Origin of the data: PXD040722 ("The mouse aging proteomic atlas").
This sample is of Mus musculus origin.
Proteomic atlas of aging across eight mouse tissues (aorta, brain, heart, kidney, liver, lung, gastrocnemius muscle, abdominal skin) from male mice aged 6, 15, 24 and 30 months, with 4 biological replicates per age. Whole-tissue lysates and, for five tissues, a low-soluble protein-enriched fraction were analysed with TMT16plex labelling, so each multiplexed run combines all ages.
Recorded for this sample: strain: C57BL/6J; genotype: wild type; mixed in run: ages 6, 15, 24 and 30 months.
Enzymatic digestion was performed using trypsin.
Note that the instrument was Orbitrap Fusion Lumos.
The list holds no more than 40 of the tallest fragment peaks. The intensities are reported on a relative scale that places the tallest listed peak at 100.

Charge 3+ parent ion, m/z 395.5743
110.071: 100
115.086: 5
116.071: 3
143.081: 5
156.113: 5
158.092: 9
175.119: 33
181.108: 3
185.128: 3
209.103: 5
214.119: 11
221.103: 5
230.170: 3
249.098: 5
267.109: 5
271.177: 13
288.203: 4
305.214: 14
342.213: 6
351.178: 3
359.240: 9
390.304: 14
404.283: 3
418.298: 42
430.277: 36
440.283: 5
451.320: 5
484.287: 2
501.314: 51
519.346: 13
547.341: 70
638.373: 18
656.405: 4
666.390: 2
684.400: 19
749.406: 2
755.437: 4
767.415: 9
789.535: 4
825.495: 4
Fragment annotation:
175.119,y1+ +R
288.203,y2+ +L
359.240,y3+ +A
430.277,y4+ +A
501.314,y5+ +A
638.373,y6+ +H
767.415,y7+ +E
418.298,b1+ +(tmtpro)-L
547.341,b2+ +E
684.400,b3+ +H
755.437,b4+ +A
158.092,y1-NH3+
271.177,y2-NH3+
342.213,y3-NH3+
484.287,y5-NH3+
749.406,y7-H2O+
666.390,b3-H2O+
390.304,a1+
519.346,a2+
656.405,a3+
115.086,int. AA-CO
143.081,int. AA
181.108,int. HA-CO
185.128,int. AL
209.103,int. HA
214.119,int. AAA
249.098,int. EH-H2O
267.109,int. EH
351.178,int. HAAA
110.071,imm H
305.214,cleaved tag
Top hit: (tmtpro)-LEHAAALR - firm, 99%
Error: +1.1 ppm | Explained intensity: 94% | Cleavages seen: 7 of 7 | Protein match: GRIP1-associated protein 1 (Gripap1, Q8VD04) | Observed mass: 1183.701 Da | Stretches of unproven order: none